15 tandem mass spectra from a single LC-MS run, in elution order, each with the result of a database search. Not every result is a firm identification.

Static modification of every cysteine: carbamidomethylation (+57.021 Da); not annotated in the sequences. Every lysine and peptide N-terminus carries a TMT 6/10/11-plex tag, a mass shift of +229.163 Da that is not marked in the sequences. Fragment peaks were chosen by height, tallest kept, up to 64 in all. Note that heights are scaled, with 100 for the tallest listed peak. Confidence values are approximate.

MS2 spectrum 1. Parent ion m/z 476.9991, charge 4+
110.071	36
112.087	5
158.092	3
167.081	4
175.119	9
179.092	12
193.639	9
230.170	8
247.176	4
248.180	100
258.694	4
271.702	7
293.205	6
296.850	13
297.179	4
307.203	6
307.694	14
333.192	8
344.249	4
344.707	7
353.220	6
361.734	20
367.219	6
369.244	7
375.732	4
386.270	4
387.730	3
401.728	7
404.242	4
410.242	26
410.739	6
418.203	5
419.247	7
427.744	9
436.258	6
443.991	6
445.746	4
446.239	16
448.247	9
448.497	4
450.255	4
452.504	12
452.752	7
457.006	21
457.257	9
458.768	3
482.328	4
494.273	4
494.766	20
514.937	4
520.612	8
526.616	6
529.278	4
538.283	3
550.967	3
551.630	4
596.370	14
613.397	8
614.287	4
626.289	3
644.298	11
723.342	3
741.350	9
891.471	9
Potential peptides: no peptide assigned

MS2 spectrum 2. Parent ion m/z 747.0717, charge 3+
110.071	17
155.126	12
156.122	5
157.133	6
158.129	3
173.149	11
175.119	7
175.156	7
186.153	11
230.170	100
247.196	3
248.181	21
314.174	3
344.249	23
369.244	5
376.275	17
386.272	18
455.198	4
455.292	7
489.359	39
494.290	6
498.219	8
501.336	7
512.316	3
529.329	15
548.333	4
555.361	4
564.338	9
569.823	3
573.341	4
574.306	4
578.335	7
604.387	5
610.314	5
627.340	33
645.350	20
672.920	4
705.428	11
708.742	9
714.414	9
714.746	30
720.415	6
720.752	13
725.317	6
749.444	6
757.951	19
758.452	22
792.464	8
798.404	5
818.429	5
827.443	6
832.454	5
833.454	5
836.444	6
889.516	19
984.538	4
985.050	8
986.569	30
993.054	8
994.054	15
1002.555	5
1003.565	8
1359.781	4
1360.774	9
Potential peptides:
1) RS[Phospho]GN[Deamidated]GNKPPSTDLK	90%
Source protein: Ras-related protein Rab-13 (RAB13, P51153)
Location: 177-190
Ion assignments: 376.275 [y1], 489.359 [y2], 604.387 [y3], 705.428 [y4], 792.464 [y5], 889.516 [y6], 986.569 [y7], 757.951 [y10++], 386.272 [b1], 725.317 [b4], 749.444 [y10-NH3++], 455.292 [b2-H3PO4], 512.316 [b3-H3PO4], 627.340 [b4-H3PO4], 314.174 [b4-H3PO4++], 798.404 [b6-H3PO4], 578.335 [b7-H3PO4++], 714.414 [precursor-H3PO4+++], 498.219 [int(PPSTD)], 529.329 [int(GNK)], 230.170 [tag ion], 758.452 [y10++ 13C]

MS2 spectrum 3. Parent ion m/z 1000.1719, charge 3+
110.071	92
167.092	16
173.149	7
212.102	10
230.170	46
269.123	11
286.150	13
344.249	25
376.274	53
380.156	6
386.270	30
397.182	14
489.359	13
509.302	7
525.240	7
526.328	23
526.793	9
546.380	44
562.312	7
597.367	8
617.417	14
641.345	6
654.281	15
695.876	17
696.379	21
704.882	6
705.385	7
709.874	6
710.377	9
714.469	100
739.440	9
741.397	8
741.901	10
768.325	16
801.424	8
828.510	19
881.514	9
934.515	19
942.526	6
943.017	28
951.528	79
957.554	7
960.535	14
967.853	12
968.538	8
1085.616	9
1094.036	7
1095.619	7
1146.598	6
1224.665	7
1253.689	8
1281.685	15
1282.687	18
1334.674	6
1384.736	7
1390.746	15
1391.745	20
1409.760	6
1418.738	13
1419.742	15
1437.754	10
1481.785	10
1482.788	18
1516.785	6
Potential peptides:
1) RAS[Phospho]AAAAAGGGATGHPGGGQGAENPAGLK via the M+1 peak	99%
Source protein: Sperm-associated antigen 1 (SPAG1, Q07617)
Location: 421-449
Ion assignments: 376.274 [y1], 489.359 [y2], 546.380 [y3], 617.417 [y4], 714.469 [y5], 828.510 [y6], 957.554 [y7], 1085.616 [y9], 1384.736 [y13], 1481.785 [y14], 741.397 [y14++], 386.270 [b1], 526.328 [b3-H3PO4], 597.367 [b4-H3PO4], 739.440 [b6-H3PO4], 881.514 [b8-H3PO4], 526.793 [b11-H3PO4++], 562.312 [b12-H3PO4++], 1224.665 [b13-H3PO4], 1281.685 [b14-H3PO4], 641.345 [b14-H3PO4++], 1418.738 [b15-H3PO4], 709.874 [b15-H3PO4++], 212.102 [int(NP)], 269.123 [int(PGGG)], 397.182 [int(PGGGQ)], 110.071 [imm(H)], 230.170 [tag ion], 710.377 [b15-H3PO4++ 13C], 741.901 [y14++ 13C], 1282.687 [b14-H3PO4 13C], 1419.742 [b15-H3PO4 13C], 1482.788 [y14 13C]

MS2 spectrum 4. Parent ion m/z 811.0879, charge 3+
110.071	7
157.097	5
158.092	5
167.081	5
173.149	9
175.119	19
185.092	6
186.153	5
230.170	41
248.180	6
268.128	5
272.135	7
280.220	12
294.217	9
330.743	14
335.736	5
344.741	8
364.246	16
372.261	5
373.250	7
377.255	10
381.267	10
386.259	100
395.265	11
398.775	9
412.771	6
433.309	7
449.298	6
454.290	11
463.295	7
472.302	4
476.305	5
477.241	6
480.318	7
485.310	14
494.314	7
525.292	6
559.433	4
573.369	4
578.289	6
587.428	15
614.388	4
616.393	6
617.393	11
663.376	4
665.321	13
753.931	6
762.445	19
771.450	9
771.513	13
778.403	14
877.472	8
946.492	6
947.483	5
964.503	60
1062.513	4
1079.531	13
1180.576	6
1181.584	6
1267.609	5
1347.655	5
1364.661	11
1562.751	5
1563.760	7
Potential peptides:
1) KTTPTPS[Phospho]TN[Deamidated]SVLSTSTNR	90%
Source protein: Serine/threonine-protein kinase MARK2 (MARK2, Q7KZI7)
Location: 465-482
Ion assignments: 175.119 [y1], 477.241 [y4], 578.289 [y5], 665.321 [y6], 778.403 [y7], 877.472 [y8], 964.503 [y9], 1079.531 [y10], 1180.576 [y11], 587.428 [b1], 294.217 [b1++], 344.741 [b2++], 395.265 [b3++], 494.314 [b5++], 158.092 [y1-NH3], 272.135 [y2-NH3], 946.492 [y9-H2O], 947.483 [y9-NH3], 1062.513 [y10-NH3], 335.736 [b2-H2O++], 771.513 [b3-H2O], 386.259 [b3-H2O++], 485.310 [b5-H2O++], 559.433 [a1], 230.170 [tag ion], 1181.584 [y11 13C]

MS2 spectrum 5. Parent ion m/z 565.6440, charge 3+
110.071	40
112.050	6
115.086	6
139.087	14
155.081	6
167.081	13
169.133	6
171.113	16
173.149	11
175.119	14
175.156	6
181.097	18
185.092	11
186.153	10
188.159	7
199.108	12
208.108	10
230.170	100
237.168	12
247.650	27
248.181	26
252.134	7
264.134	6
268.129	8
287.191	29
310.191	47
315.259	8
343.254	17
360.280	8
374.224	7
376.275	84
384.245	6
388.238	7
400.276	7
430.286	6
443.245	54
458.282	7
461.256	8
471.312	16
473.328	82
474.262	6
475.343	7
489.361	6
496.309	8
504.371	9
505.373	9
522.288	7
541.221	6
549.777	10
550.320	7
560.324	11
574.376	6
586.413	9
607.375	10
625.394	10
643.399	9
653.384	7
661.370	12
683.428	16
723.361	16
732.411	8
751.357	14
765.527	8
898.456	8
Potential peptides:
1) GSS[Phospho]PLPTATTPK	98%
Source protein: Protein misato homolog 1 (MSTO1, Q9BUK6)
Location: 141-152
Ion assignments: 376.275 [y1], 473.328 [y2], 237.168 [y2++], 574.376 [y3], 287.191 [b1], 374.224 [b2], 541.221 [b3], 751.357 [b5], 443.245 [b3-H3PO4], 653.384 [b5-H3PO4], 723.361 [a5], 230.170 [tag ion]

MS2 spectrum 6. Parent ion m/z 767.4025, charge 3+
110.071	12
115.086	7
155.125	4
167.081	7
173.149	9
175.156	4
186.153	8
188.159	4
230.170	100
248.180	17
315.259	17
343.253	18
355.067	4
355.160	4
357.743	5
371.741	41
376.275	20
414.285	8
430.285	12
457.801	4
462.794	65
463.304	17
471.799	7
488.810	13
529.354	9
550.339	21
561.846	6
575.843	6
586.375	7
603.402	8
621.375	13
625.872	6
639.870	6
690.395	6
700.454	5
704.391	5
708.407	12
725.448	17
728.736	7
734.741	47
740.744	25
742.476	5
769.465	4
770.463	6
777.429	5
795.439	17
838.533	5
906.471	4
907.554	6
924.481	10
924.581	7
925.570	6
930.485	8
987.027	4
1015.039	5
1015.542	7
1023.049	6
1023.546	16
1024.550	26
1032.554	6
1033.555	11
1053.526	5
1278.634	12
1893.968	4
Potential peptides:
1) ISVGRLS[Phospho]PQQESSASSK via the M+1 peak	99%
Source protein: Zinc finger protein 40 (HIVEP1, P15822)
Location: 1729-1745
Ion assignments: 376.275 [y1], 463.304 [y2], 550.339 [y3], 621.375 [y4], 708.407 [y5], 795.439 [y6], 924.481 [y7], 343.253 [b1], 430.285 [b2], 529.354 [b3], 586.375 [b4], 742.476 [b5], 371.741 [b5++], 690.395 [y5-H2O], 777.429 [y6-H2O], 906.471 [y7-H2O], 725.448 [b5-NH3], 838.533 [b6-NH3], 924.581 [b7-H3PO4], 462.794 [b7-H3PO4++], 315.259 [a1], 230.170 [tag ion]

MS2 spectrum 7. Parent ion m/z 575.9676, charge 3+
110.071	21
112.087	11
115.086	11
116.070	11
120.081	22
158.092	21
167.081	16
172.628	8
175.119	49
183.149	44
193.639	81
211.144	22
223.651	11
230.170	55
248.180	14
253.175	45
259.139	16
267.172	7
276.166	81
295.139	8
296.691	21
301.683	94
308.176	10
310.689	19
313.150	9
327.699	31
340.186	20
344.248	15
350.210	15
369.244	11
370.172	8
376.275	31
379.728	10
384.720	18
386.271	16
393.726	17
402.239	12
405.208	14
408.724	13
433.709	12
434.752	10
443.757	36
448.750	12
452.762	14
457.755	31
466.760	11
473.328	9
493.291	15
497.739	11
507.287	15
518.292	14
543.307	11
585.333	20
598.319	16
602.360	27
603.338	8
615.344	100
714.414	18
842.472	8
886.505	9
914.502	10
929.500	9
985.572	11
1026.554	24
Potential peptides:
1) RFS[Phospho]PSQVPIQTR via the M+1 peak	30%
Ion assignments: 175.119 [y1], 276.166 [y2], 386.271 [b1], 193.639 [b1++], 267.172 [b2++], 158.092 [y1-NH3], 259.139 [y2-NH3], 602.360 [b3-H3PO4], 301.683 [b3-H3PO4++], 350.210 [b4-H3PO4++], 393.726 [b5-H3PO4++], 433.709 [b5-H2O++], 914.502 [b6-H3PO4], 457.755 [b6-H3PO4++], 497.739 [b6-H2O++], 507.287 [b7-H3PO4++], 295.139 [int(PSQ-H2O)], 313.150 [int(PSQ)], 112.087 [imm(R-NH3)], 120.081 [imm(F)], 230.170 [tag ion]

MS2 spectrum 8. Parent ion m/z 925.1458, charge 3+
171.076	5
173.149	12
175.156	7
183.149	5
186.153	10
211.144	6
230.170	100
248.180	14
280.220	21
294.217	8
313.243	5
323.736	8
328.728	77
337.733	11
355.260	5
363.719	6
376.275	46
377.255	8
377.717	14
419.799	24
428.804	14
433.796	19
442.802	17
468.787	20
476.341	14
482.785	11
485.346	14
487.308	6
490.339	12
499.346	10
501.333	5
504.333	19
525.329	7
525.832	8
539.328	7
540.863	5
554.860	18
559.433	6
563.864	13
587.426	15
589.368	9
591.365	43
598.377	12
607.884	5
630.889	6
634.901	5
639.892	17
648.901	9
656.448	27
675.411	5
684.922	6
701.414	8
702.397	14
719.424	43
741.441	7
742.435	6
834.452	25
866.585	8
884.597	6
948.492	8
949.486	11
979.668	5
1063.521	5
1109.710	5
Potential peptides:
1) KS[Phospho]PLIESTANMDNNQSQK via the M+1 peak	90%
Source protein: Protein phosphatase 1 regulatory subunit 12A (PPP1R12A, O14974)
Location: 298-315
Ion assignments: 376.275 [y1], 504.333 [y2], 591.365 [y3], 719.424 [y4], 587.426 [b1], 294.217 [b1++], 377.717 [b2++], 482.785 [b4++], 539.328 [b5++], 487.308 [y2-NH3], 701.414 [y4-H2O], 702.397 [y4-NH3], 656.448 [b2-H3PO4], 328.728 [b2-H3PO4++], 834.452 [b3-NH3], 377.255 [b3-H3PO4++], 866.585 [b4-H3PO4], 433.796 [b4-H3PO4++], 979.668 [b5-H3PO4], 490.339 [b5-H3PO4++], 554.860 [b6-H3PO4++], 598.377 [b7-H3PO4++], 648.901 [b8-H3PO4++], 741.441 [b10-H3PO4++], 559.433 [a1], 183.149 [int(PL-CO)], 211.144 [int(PL)], 230.170 [tag ion]

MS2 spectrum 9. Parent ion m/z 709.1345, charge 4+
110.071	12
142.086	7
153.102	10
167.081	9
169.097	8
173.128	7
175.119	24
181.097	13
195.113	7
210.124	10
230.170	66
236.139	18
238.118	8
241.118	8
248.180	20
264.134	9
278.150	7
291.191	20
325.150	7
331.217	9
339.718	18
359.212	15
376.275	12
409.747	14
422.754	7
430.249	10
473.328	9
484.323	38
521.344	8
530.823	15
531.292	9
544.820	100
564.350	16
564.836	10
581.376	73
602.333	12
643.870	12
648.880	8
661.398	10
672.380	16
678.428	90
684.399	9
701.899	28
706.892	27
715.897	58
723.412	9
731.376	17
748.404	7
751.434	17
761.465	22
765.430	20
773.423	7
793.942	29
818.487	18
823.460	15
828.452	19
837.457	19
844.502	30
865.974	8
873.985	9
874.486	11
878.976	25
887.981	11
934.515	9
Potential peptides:
1) EATAQ[Deamidated]KPT[Phospho]GSVGSTVTTPPPLVR	90%
Source protein: Transcriptional repressor p66-alpha (GATAD2A, Q86YP4)
Location: 173-195
Ion assignments: 175.119 [y1], 484.323 [y4], 581.376 [y5], 291.191 [y5++], 678.428 [y6], 339.718 [y6++], 359.212 [b1], 430.249 [b2], 531.292 [b3], 602.333 [b4], 731.376 [b5], 544.820 [b6++], 564.350 [y5-NH3], 661.398 [y6-NH3], 761.465 [y7-H2O], 706.892 [b10-H3PO4++], 828.452 [b13-H3PO4++], 878.976 [b14-H3PO4++], 331.217 [a1], 195.113 [int(PP)], 230.170 [tag ion]

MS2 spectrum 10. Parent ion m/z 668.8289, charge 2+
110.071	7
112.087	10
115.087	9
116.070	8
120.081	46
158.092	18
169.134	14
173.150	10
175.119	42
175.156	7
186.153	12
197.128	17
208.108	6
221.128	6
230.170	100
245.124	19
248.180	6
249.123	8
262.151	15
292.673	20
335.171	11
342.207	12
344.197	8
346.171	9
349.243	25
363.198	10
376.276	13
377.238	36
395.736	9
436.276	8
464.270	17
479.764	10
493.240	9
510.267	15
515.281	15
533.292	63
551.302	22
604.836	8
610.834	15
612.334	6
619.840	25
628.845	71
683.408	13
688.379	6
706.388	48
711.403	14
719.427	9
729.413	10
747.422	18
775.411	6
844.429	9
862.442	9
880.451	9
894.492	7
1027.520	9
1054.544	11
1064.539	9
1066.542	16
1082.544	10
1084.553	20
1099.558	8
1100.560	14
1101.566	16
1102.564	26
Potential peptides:
1) FSS[Phospho]PVFTSR	99%
Source protein: Keratin, type II cytoskeletal 7 (KRT7, P08729)
Location: 5-13
Ion assignments: 175.119 [y1], 262.151 [y2], 363.198 [y3], 510.267 [y4], 706.388 [y6], 377.238 [b1], 464.270 [b2], 158.092 [y1-NH3], 245.124 [y2-NH3], 346.171 [y3-NH3], 493.240 [y4-NH3], 688.379 [y6-H2O], 775.411 [y7-H3PO4], 862.442 [y8-H3PO4], 533.292 [b3-H3PO4], 729.413 [b5-H3PO4], 349.243 [a1], 436.276 [a2], 619.840 [precursor-H3PO4++], 344.197 [int(PVF)], 112.087 [imm(R-NH3)], 120.081 [imm(F)], 230.170 [tag ion]

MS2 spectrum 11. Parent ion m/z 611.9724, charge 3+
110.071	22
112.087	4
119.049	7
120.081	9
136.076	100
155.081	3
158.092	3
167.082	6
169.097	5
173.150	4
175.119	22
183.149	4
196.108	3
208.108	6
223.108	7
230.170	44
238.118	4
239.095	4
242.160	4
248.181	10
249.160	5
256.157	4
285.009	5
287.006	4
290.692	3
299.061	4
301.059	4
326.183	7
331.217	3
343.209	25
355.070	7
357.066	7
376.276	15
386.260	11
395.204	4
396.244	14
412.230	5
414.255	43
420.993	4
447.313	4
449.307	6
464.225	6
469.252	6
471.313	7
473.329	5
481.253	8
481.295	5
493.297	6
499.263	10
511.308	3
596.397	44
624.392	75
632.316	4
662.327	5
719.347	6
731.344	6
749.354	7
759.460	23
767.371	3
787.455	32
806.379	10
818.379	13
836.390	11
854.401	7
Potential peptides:
1) PSPIYISSYSS[Phospho]PAR	90%
2) PSPIYISSYS[Phospho]SPAR	5%
Source protein: Plakophilin-4 (PKP4, Q99569)
Location: 1090-1103
Ion assignments for the first candidate: 175.119 [y1], 343.209 [y3], 414.255 [b2], 511.308 [b3], 624.392 [b4], 787.455 [b5], 158.092 [y1-NH3], 326.183 [y3-NH3], 412.230 [y4-H3PO4], 499.263 [y5-H3PO4], 662.327 [y6-H3PO4], 749.354 [y7-H3PO4], 836.390 [y8-H3PO4], 396.244 [b2-H2O], 493.297 [b3-H2O], 386.260 [a2], 596.397 [a4], 759.460 [a5], 169.097 [int(PA)], 112.087 [imm(R-NH3)], 136.076 [imm(Y)], 230.170 [tag ion]

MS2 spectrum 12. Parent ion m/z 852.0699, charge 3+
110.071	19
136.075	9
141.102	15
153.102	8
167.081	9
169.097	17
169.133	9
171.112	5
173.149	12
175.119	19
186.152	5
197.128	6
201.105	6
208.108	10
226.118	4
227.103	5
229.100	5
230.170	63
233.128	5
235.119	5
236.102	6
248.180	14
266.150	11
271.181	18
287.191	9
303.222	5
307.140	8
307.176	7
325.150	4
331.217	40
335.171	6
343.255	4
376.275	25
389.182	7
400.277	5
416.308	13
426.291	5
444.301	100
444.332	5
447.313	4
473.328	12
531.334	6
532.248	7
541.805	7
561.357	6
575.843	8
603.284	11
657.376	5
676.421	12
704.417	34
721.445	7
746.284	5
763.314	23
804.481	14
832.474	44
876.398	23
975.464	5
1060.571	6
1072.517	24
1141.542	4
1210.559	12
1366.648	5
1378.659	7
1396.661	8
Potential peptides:
1) TIPYQPMPASS[Phospho]PVICAGGQDR	95%
Source protein: Poly(rC)-binding protein 1 (PCBP1, Q15365)
Location: 180-200
Ion assignments: 175.119 [y1], 532.248 [y5], 603.284 [y6], 763.314 [y7], 876.398 [y8], 975.464 [y9], 1072.517 [y10], 331.217 [b1], 444.301 [b2], 704.417 [b4], 832.474 [b5], 1060.571 [b7], 746.284 [y7-NH3], 1141.542 [y11-H3PO4], 1396.661 [y14-H3PO4], 426.291 [b2-H2O], 303.222 [a1], 416.308 [a2], 676.421 [a4], 804.481 [a5], 141.102 [int(PA-CO)], 169.097 [int(PA)], 169.133 [int(PV-CO)], 197.128 [int(PV)], 201.105 [int(PM-CO)], 226.118 [int(QP)], 229.100 [int(PM)], 389.182 [int(PYQ)], 136.075 [imm(Y)], 230.170 [tag ion]

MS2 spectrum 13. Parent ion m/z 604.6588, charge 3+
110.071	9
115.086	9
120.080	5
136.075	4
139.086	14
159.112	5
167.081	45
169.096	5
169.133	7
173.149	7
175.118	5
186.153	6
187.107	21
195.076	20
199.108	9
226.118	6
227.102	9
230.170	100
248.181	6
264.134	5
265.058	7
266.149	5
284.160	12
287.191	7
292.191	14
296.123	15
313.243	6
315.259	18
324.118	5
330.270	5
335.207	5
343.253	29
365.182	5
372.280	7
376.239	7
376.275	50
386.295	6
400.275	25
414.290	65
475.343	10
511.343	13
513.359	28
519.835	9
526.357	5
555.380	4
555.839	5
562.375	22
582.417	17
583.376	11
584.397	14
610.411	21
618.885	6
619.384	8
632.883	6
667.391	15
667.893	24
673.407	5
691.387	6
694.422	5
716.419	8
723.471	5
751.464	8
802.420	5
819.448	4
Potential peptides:
1) GLLAQGLRPES[Phospho]PPPA	99%
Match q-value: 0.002
Source protein: Protein Niban 2 (NIBAN2, Q96TA1)
Location: 655-669
Ion assignments: 187.107 [y2], 284.160 [y3], 287.191 [b1], 400.275 [b2], 513.359 [b3], 584.397 [b4], 519.835 [b8++], 632.883 [b10++], 169.096 [y2-H2O], 266.149 [y3-H2O], 751.464 [b6-H2O], 667.391 [b11-H3PO4++], 372.280 [a2], 230.170 [tag ion], 667.893 [b11-H3PO4++ 13C]

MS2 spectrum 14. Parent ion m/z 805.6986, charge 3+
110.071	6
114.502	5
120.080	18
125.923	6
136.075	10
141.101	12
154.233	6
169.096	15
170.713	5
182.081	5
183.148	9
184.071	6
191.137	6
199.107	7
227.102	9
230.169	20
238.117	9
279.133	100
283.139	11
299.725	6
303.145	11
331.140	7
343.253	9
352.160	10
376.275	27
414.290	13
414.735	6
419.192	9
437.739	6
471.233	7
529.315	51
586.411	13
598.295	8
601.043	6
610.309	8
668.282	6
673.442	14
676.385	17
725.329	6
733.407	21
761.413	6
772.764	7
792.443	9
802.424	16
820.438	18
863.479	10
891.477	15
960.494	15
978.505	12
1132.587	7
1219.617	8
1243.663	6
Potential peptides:
1) LADFGSASM[Oxidation]AS[Phospho]PANSFVGTPY	60%
2) LADFGSASM[Oxidation]ASPANSFVGT[Phospho]PY	25%
3) LADFGSASM[Oxidation]ASPANS[Phospho]FVGTPY	10%
Ion assignments for the first candidate: 182.081 [y1], 279.133 [y2], 343.253 [b1], 414.290 [b2], 529.315 [b3], 676.385 [b4], 733.407 [b5], 820.438 [b6], 891.477 [b7], 978.505 [b8], 419.192 [y4-H2O], 802.424 [b6-H2O], 960.494 [b8-H2O], 1132.587 [b10-CH4SO], 792.443 [a6], 863.479 [a7], 141.101 [int(PA-CO)], 169.096 [int(PA)], 199.107 [int(TP)], 283.139 [int(PAN)], 120.080 [imm(F)], 136.075 [imm(Y)], 230.169 [tag ion]

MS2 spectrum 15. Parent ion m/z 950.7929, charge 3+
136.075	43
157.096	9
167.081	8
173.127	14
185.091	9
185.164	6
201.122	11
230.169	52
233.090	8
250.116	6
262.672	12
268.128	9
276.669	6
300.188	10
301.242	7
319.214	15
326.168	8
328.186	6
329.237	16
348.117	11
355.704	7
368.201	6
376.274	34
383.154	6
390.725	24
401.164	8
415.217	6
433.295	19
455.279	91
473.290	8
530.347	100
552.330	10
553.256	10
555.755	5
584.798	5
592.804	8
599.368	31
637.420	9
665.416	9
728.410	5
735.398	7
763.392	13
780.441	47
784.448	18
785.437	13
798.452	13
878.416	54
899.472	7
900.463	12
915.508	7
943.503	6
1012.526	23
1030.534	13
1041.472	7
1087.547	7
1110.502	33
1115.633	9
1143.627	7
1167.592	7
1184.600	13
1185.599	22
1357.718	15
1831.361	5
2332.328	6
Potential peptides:
1) VGS[Phospho]PLDYSLVDLPSTNGQS[Phospho]PGK via the M+1 peak	90%
Source protein: Remodeling and spacing factor 1 (RSF1, Q96T23)
Location: 1357-1378
Ion assignments: 376.274 [y1], 433.295 [y2], 530.347 [y3], 329.237 [b1], 553.256 [b3], 763.392 [b5], 878.416 [b6], 1041.472 [b7], 599.368 [y4-H3PO4], 300.188 [y4-H3PO4++], 784.448 [y6-H3PO4], 455.279 [b3-H3PO4], 552.330 [b4-H3PO4], 665.416 [b5-H3PO4], 780.441 [b6-H3PO4], 943.503 [b7-H3PO4], 1030.534 [b8-H3PO4], 1110.502 [b8-H2O], 1143.627 [b9-H3PO4], 1357.718 [b11-H3PO4], 301.242 [a1], 735.398 [a5], 157.096 [int(PS-CO)], 167.081 [int(PS-H2O)], 173.127 [int(SL-CO)], 185.091 [int(PS)], 201.122 [int(SL)], 326.168 [int(PLD)], 328.186 [int(LVD)], 415.217 [int(SLVD)], 136.075 [imm(Y)], 230.169 [tag ion]

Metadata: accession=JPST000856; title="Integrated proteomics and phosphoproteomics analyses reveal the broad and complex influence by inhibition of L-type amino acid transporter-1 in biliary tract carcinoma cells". Species sampled: Homo sapiens. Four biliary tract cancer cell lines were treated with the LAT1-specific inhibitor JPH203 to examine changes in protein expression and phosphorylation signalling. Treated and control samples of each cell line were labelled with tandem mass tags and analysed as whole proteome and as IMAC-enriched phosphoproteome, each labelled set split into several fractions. Proteins were proteolysed with trypsin. The instrument was Q Exactive.